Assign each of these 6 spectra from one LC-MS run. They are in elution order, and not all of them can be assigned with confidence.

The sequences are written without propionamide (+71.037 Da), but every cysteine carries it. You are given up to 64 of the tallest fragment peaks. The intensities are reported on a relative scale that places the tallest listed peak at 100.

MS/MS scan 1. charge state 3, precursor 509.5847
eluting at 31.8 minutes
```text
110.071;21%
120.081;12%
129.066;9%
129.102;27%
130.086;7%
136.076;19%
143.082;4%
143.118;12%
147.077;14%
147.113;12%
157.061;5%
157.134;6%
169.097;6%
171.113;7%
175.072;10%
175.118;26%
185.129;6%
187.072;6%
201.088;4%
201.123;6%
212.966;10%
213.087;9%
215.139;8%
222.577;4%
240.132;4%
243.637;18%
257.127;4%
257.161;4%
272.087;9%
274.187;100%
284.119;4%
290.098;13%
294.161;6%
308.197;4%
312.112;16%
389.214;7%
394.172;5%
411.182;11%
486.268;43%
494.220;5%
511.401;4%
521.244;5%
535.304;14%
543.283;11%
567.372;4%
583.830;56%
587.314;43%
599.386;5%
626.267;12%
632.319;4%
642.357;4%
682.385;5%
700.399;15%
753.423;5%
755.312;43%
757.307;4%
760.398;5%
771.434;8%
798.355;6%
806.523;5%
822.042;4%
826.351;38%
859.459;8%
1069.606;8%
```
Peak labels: {"175.118": "y1+", "274.187": "y2+", "389.214": "y3+", "486.268": "y4+", "243.637": "y4++", "587.314": "y5+", "294.161": "y5++", "700.399": "y6+", "771.434": "y7+", "312.112": "b2+", "411.182": "b3+", "626.267": "b6+", "755.312": "b7+", "826.351": "b8+", "257.161": "y2-NH3+", "682.385": "y6-H2O+", "753.423": "y7-H2O+", "494.220": "b4-H2O+", "284.119": "a2+", "798.355": "a8+", "157.134": "AL-CO internal", "185.129": "AL internal", "187.072": "GE internal", "201.088": "EA internal", "201.123": "VT internal", "213.087": "PD internal", "215.139": "LT internal", "110.071": "imm. H"}
Best match: HCVTGGEALTPDVR isolated at M+1
P(correct): 0.99

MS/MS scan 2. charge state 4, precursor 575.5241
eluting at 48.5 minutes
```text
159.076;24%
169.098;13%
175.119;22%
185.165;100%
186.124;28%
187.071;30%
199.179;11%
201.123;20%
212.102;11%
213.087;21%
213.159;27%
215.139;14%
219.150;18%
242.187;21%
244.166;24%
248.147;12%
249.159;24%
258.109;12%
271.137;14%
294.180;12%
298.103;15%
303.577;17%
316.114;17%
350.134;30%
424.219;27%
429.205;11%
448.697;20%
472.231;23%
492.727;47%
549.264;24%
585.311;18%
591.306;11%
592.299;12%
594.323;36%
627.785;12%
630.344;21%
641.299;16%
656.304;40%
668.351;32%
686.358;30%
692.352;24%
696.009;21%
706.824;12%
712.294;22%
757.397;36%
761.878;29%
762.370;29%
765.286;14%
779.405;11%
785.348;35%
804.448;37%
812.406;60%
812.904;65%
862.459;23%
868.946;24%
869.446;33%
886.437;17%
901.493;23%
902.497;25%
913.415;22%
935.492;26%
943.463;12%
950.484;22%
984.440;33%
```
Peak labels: {"175.119": "y1+", "656.304": "y6+", "785.348": "y7+", "913.415": "y8+", "984.440": "y9+", "492.727": "y9++", "549.264": "y10++", "706.824": "y13++", "472.231": "b3+", "585.311": "b4+", "686.358": "b5+", "757.397": "b6+", "886.437": "b7+", "943.463": "b8+", "448.697": "y8-NH3++", "668.351": "b5-H2O+", "258.109": "AEG internal", "298.103": "EGE-H2O internal", "316.114": "EGE internal"}
Best match: RWELTAEGEEIAQEGSHEAR isolated at M+1
P(correct): 0.99

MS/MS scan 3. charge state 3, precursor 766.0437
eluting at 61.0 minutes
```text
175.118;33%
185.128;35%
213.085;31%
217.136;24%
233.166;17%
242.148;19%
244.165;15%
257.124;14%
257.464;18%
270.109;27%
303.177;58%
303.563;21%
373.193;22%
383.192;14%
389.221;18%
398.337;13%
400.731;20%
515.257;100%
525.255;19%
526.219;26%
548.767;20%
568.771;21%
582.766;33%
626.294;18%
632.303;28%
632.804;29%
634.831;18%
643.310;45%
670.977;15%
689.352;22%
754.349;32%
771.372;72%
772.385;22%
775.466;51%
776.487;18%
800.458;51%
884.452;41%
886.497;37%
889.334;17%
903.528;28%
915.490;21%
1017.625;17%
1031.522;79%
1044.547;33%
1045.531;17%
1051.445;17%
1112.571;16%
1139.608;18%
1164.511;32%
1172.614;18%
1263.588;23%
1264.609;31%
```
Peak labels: {"175.118": "y1+", "303.177": "y3+", "515.257": "y5+", "643.310": "y6+", "771.372": "y7+", "884.452": "y8+", "1031.522": "y9+", "213.085": "b2+", "270.109": "b3+", "383.192": "b4+", "1051.445": "b10+", "526.219": "b10++", "1164.511": "b11+", "582.766": "b11++", "1263.588": "b12+", "632.303": "b12++", "626.294": "y6-NH3+", "754.349": "y7-NH3+", "1112.571": "y10-H2O+", "242.148": "LQ internal", "257.124": "QQ internal", "632.804": "b12++ M+1"}
Best match: DPGLSQSHNDLVFLQQPDGAR isolated at M+2
P(correct): 0.99

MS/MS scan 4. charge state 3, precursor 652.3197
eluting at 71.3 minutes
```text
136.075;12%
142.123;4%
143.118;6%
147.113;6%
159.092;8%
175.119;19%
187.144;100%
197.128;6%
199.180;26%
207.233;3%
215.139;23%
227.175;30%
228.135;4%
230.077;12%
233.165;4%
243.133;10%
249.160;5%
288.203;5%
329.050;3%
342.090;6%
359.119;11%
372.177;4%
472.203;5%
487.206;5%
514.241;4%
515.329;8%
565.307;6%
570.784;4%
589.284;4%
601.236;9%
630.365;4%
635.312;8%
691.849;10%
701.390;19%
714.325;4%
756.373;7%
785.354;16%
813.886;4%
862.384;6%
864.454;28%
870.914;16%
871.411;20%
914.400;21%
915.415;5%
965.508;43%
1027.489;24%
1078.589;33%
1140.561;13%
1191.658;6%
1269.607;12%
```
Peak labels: {"175.119": "y1+", "565.307": "y4+", "785.354": "y6+", "914.400": "y7+", "1027.489": "y8+", "514.241": "y8++", "1140.561": "y9+", "570.784": "y9++", "1269.607": "y10+", "635.312": "y10++", "691.849": "y11++", "756.373": "y12++", "813.886": "y13++", "870.914": "y14++", "215.139": "b2+", "862.384": "y14-NH3++", "197.128": "b2-H2O+", "187.144": "a2+", "199.180": "II-CO internal", "227.175": "II internal", "228.135": "LN internal", "230.077": "ND internal", "243.133": "EL internal", "359.119": "NDE internal", "372.177": "ELE internal", "472.203": "LNDE internal", "871.411": "y14++ M+1"}
Best match: TLNDELEIIEGM(+31.99)KFDR
P(correct): 0.90

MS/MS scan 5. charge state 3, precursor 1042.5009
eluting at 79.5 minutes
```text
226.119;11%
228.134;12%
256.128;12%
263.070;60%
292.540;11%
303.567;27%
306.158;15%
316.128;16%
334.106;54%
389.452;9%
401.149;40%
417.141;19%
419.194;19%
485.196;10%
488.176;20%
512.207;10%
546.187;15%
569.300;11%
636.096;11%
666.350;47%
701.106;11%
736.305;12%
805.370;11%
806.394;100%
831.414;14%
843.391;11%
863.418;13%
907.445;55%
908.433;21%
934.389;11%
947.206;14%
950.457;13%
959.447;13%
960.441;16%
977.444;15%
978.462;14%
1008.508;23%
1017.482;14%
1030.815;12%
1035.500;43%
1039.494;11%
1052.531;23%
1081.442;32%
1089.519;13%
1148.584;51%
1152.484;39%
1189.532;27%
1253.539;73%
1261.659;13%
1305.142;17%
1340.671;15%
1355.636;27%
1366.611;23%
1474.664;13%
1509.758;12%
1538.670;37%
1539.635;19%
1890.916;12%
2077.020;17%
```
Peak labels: {"306.158": "y2+", "806.394": "y6+", "907.445": "y7+", "1035.500": "y8+", "1148.584": "y9+", "1261.659": "y10+", "831.414": "y14++", "1017.482": "y8-H2O+", "950.457": "y17-NH3++", "959.447": "b10-H2O+", "960.441": "b10-NH3+", "256.128": "SPA internal", "401.149": "PMGD internal"}
Best match: VASSSGNNFLSGSPASPMGDILQTPQFQMR isolated at M+1
P(correct): 0.55

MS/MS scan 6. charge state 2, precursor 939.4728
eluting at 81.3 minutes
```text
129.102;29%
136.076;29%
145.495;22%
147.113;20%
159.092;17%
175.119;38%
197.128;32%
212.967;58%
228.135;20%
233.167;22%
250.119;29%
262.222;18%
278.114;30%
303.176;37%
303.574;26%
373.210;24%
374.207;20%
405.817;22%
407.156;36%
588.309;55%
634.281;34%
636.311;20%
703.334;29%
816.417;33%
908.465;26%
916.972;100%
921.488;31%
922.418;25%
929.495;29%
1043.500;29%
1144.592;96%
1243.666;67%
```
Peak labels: {"175.119": "y1+", "303.176": "y2+", "588.309": "y5+", "703.334": "y6+", "816.417": "y7+", "929.495": "y8+", "1144.592": "y10+", "1243.666": "y11+", "278.114": "b2+", "407.156": "b3+", "634.281": "b5+", "1043.500": "b9-H2O+", "250.119": "a2+", "228.135": "NL internal", "136.076": "imm. Y"}
Best match: NYENLVNTLLDGVEQR isolated at M+1
P(correct): 0.99

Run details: The origin of the sample is Bos taurus. Conditions of this sample: strain: German Holstein; material: kidney cortex and medulla; medium: total mixed ration, 15% crude protein. Digestion protease: trypsin. The data come from Q Exactive HF.